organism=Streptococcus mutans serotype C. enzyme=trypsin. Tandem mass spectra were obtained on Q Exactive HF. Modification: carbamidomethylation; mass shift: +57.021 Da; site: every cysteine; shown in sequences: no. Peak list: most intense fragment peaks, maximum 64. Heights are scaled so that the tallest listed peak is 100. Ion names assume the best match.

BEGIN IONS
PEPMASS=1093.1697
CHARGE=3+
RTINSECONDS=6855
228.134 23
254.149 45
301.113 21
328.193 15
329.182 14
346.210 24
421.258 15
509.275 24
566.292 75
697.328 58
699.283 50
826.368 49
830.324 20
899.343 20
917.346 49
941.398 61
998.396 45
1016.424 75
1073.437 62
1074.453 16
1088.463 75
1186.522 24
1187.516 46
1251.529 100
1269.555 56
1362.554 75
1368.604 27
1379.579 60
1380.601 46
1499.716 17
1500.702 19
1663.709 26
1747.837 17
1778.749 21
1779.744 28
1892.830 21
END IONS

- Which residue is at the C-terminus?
  It is lysine (K).

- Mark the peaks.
  internal-QV 228.134 | internal-NGE 301.113 | y3-H2O 328.193 | y3-NH3 329.182 | y3 346.210 | y4 509.275 | y5 566.292 | y6 697.328 | b6 699.283 | y7 826.368 | b7 830.324 | b8-H2O 899.343 | b8 917.346 | y8 941.398 | b9-H2O 998.396 | b9 1016.424 | b10 1073.437 | y9 1088.463 | b11 1186.522 | y10 1251.529 | b12-H2O 1269.555 | y11-NH3 1362.554 | b13-H2O 1368.604 | y11 1379.579 | b14 1499.716 | y14 1663.709 | y15 1778.749 | y15 iso1 1779.744

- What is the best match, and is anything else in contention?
  HFNNGEMSVGLTVIDGQVQYFDEMGYQAK
Certainty: 99%

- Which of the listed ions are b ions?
  b6, b7, b8, b9, b10, b11 and b14.

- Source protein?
  Glucosyltransferase-I (gtfB, P08987), residues 1163 to 1191.

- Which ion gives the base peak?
  You are looking at y10 at m/z 1251.529, which corresponds to the last 10 residues (YFDEMGYQAK), charge 1+.